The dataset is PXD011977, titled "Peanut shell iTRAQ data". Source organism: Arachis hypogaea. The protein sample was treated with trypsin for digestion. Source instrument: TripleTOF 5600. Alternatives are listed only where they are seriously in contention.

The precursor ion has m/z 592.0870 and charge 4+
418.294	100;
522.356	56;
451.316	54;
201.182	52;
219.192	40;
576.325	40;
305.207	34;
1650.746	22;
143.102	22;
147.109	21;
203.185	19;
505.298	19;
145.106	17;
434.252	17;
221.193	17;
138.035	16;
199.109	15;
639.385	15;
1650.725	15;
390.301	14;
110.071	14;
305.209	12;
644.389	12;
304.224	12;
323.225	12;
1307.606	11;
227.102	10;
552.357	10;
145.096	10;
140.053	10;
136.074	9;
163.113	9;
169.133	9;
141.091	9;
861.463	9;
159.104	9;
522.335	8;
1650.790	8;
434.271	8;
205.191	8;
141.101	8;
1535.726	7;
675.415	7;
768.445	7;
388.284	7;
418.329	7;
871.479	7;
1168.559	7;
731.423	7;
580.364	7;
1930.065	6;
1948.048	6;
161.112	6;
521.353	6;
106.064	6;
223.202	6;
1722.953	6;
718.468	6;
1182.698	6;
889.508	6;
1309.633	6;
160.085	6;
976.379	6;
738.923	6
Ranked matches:
#1 [iTRAQ8plex]-LPESGTFK[iTRAQ8plex]EESTK[iTRAQ8plex]	secure, 99%
Share of listed intensity explained: 27% | From protein: Patellin-3 (Ahy_A03g012295, A0A445DT01) | Precursor neutral mass: 2364.319 Da | Residues whose order the peaks leave open: P2-E3, G5-T6, F7-E9, E10-S11
Fragment assignments:
418.294	100 b1;
522.356	56 none;
451.316	54 y1;
201.182	52 none;
219.192	40 none;
576.325	40 none;
305.207	34 none;
1650.746	22 none;
143.102	22 none;
147.109	21 none;
203.185	19 none;
505.298	19 none;
145.106	17 none;
434.252	17 none;
221.193	17 none;
138.035	16 none;
199.109	15 none;
639.385	15 none;
1650.725	15 none;
390.301	14 a1;
110.071	14 none;
305.209	12 cleaved tag;
644.389	12 b3;
304.224	12 none;
323.225	12 none;
1307.606	11 none;
227.102	10 none;
552.357	10 y2;
145.096	10 none;
140.053	10 none;
136.074	9 none;
163.113	9 none;
169.133	9 none;
141.091	9 none;
861.463	9 y10^2;
159.104	9 none;
522.335	8 none;
1650.790	8 none;
434.271	8 none;
205.191	8 none;
141.101	8 none;
1535.726	7 none;
675.415	7 none;
768.445	7 y4;
388.284	7 none;
418.329	7 none;
871.479	7 b6-H2O;
1168.559	7 none;
731.423	7 b4;
580.364	7 none;
1930.065	6 y12-H2O;
1948.048	6 y12;
161.112	6 none;
521.353	6 none;
106.064	6 none;
223.202	6 none;
1722.953	6 none;
718.468	6 none;
1182.698	6 none;
889.508	6 b6;
1309.633	6 none;
160.085	6 none;
976.379	6 none;
738.923	6 y7^2